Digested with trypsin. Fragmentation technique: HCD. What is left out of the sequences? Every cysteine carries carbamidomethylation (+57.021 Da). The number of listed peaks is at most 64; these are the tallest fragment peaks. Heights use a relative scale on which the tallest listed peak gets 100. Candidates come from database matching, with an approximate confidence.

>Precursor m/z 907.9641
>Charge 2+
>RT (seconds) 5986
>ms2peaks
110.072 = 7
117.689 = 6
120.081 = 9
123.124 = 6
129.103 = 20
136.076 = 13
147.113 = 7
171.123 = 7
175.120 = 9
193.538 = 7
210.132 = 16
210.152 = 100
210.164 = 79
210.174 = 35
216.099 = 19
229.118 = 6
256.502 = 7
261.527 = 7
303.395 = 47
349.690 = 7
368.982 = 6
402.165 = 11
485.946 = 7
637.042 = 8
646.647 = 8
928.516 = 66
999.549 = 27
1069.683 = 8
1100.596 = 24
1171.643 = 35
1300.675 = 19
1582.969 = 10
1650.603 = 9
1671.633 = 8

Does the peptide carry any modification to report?
No modifications to list.

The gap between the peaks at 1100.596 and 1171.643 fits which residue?
The distance between the peaks is 71.047, which fits the residue mass of alanine (A), 71.037.

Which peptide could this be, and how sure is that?
SQADLEATAPTVEEVVR
Estimated probability: 99%

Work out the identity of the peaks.
175.120: y1 | 928.516: y8 | 999.549: y9 | 1100.596: y10 | 1171.643: y11 | 1300.675: y12 | 216.099: b2 | 402.165: b4

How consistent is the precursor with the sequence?
With a calculated m/z of 907.9602, the error comes to +4.3 ppm.

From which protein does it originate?
GH13054p (Dmel\CG4995, Q9VKZ5), residues 337 to 353 (other genes whose proteins hold it: 1).